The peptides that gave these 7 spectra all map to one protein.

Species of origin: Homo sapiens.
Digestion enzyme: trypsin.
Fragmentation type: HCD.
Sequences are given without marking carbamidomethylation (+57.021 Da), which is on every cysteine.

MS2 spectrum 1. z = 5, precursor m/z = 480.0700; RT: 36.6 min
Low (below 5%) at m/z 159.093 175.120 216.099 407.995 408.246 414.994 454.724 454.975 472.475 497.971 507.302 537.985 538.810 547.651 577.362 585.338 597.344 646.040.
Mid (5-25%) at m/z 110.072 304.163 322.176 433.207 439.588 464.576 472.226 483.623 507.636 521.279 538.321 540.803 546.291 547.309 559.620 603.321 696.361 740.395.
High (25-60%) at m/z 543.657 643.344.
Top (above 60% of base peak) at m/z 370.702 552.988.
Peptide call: RVRLPQSAGDLVRAHPPLEER [90%]
Peaks accounted for: 110.07 immonium H | 175.12 y1 | 216.10 int(QS) | 304.16 y2 | 322.18 y5 2+ | 370.70 y6 2+ | 433.21 y3 | 439.59 y11 3+ | 483.62 b13 3+ | 507.30 b14 3+ | 507.64 b14 3+ isotope | 540.80 b10 2+ | 546.29 y4 | 552.99 b15 3+ | 585.34 b16 3+ | 597.34 b11 2+ | 643.34 y5 | 740.40 y6

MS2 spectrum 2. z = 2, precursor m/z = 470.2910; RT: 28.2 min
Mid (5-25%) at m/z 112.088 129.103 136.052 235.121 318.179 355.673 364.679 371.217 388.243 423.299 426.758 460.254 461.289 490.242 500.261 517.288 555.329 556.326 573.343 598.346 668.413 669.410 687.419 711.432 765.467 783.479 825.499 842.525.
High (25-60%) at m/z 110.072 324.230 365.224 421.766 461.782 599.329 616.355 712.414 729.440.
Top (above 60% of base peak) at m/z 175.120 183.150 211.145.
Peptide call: PLLVEGRR [99%]
Peaks accounted for: 112.09 immonium R-NH3 | 175.12 y1 | 183.15 a2 | 211.15 b2 | 324.23 b3 | 365.22 y6 2+ | 371.22 y3-NH3 | 388.24 y3 | 421.77 y7 2+ | 423.30 b4 | 461.29 parent-H2O 2+ | 461.78 parent-NH3 2+ | 500.26 y4-NH3 | 517.29 y4 | 598.35 y5-H2O | 599.33 y5-NH3 | 616.36 y5 | 711.43 y6-H2O | 712.41 y6-NH3 | 729.44 y6 | 765.47 b7 | 825.50 y7-NH3 | 842.53 y7

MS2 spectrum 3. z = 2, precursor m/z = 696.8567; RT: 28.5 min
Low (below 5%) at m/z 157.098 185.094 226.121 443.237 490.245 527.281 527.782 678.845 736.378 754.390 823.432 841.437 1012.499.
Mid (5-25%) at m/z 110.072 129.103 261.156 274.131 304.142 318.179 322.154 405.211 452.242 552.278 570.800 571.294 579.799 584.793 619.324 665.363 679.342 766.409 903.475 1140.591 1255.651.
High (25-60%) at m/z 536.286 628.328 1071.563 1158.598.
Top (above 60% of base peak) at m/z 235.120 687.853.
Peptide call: HPSPAHTLFSGNK [99%]
Peaks accounted for: 110.07 immonium H | 129.10 y1-H2O | 157.10 int(PS-CO) | 185.09 int(PS) | 235.12 b2 | 261.16 y2 | 304.14 b3-H2O | 318.18 y3 | 322.15 b3 | 405.21 y4 | 443.24 y8-H2O 2+ | 452.24 y8 2+ | 490.25 b5 | 527.28 y10-H2O 2+ | 527.78 y10-H2O 2+ isotope | 536.29 y10 2+ | 552.28 y5 | 570.80 y11-H2O 2+ | 571.29 y11-NH3 2+ | 579.80 y11 2+ | 619.32 y12-H2O 2+ | 628.33 y12 2+ | 665.36 y6 | 687.85 parent-H2O 2+ | 766.41 y7 | 823.43 b8-H2O | 841.44 b8 | 903.48 y8 | 1071.56 y10 | 1140.59 y11-H2O | 1158.60 y11 | 1255.65 y12

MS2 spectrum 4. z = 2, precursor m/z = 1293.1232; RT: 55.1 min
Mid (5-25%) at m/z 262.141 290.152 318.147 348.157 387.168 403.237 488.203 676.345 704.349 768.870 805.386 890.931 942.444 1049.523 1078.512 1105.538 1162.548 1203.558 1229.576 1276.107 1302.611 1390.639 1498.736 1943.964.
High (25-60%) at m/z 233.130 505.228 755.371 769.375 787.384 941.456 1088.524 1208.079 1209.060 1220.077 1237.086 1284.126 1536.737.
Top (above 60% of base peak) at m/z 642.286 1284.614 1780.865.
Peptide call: IGPYSWTPFPHVDFWLHQDDK [99%]
Peaks accounted for: 262.14 y2 | 318.15 int(GPY) | 348.16 int(PYS) | 488.20 y4-NH3 | 505.23 y4 | 642.29 y5 | 704.35 b6 | 755.37 y6 | 768.87 y12 2+ | 769.38 y12 2+ isotope | 787.38 b7-H2O | 805.39 b7 | 890.93 y14 2+ | 941.46 y7 | 1049.52 b9 | 1088.52 y8 | 1162.55 b19 2+ | 1203.56 y9 | 1208.08 y19 2+ | 1220.08 b20 2+ | 1284.13 parent-H2O 2+ | 1284.61 parent-NH3 2+ | 1302.61 y10 | 1536.74 y12 | 1780.87 y14 | 1943.96 b16

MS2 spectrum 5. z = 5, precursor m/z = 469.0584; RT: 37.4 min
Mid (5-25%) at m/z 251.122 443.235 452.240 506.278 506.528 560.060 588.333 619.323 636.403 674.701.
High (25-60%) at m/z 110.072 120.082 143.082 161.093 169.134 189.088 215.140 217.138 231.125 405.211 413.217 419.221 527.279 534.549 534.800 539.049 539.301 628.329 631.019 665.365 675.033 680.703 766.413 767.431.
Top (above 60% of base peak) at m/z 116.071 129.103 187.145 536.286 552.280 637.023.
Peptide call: STLMFLKKHPSPAHTLFSGNK [99%]
Peaks accounted for: 110.07 immonium H | 120.08 immonium F | 129.10 y1-H2O | 161.09 a2 | 187.15 int(TL-CO) | 189.09 b2 | 215.14 int(TL) | 405.21 y4 | 419.22 y12 3+ | 443.24 y8-H2O 2+ | 452.24 y8 2+ | 527.28 y10-H2O 2+ | 536.29 y10 2+ | 552.28 y5 | 619.32 y12-H2O 2+ | 628.33 y12 2+ | 637.02 y17 3+ | 665.37 y6 | 680.70 y18 3+ | 766.41 y7

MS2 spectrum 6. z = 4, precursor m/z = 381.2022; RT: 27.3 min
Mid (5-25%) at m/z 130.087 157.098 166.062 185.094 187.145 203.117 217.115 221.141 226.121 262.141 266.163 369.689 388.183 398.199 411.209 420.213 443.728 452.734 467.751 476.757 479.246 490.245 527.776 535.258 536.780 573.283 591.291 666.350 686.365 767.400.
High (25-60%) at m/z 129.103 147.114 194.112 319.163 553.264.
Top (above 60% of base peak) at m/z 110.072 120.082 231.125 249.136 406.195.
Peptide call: KHPSPAHTLFSGN(deam)K [99%]
Peaks accounted for: 110.07 immonium H | 120.08 immonium F | 129.10 y1-H2O | 130.09 y1-NH3 | 147.11 y1 | 157.10 int(PS-CO) | 185.09 int(PS) | 217.12 b4-NH3 2+ | 249.14 b2-NH3 | 262.14 y2 | 266.16 b2 | 319.16 y3 | 369.69 b7-NH3 2+ | 388.18 y4-H2O | 406.20 y4 | 420.21 b8-NH3 2+ | 443.73 y8-H2O 2+ | 452.73 y8 2+ | 476.76 b9-NH3 2+ | 479.25 y9-H2O 2+ | 490.25 int(PSPAH) | 527.78 y10-H2O 2+ | 535.26 y5-H2O | 536.78 y10 2+ | 553.26 y5 | 591.29 int(PSPAHT) | 666.35 y6 | 767.40 y7

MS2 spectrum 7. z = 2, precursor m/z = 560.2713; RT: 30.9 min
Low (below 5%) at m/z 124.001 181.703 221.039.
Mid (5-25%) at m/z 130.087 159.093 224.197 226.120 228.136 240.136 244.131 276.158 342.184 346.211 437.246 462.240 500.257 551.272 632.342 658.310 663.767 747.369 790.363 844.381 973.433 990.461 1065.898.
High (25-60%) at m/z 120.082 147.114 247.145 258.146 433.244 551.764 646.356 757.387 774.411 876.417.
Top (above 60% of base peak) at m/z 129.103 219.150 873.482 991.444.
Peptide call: KN(deam)EDGLWEK [99%]
Peaks accounted for: 129.10 y1-H2O | 130.09 y1-NH3 | 147.11 y1 | 159.09 immonium W | 226.12 b2-H2O | 244.13 b2 | 258.15 y2-H2O | 276.16 y2 | 462.24 y3 | 551.27 parent-H2O 2+ | 551.76 parent-NH3 2+ | 632.34 y5 | 658.31 b6 | 747.37 y6 | 876.42 y7 | 973.43 b8 | 991.44 y8

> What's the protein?
Protein N-terminal asparagine amidohydrolase (NTAN1, Q96AB6).

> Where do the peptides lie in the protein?
PLLVEGRR (2-9), RVRLPQSAGDLVRAHPPLEER (9-29), IGPYSWTPFPHVDFWLHQDDK (227-247), STLMFLKKHPSPAHTLFSGNK (270-290), KHPSPAHTLFSGNK (277-290), HPSPAHTLFSGNK (278-290), KNEDGLWEK (296-304).

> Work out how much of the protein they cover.
79 of 310 residues covered (25%).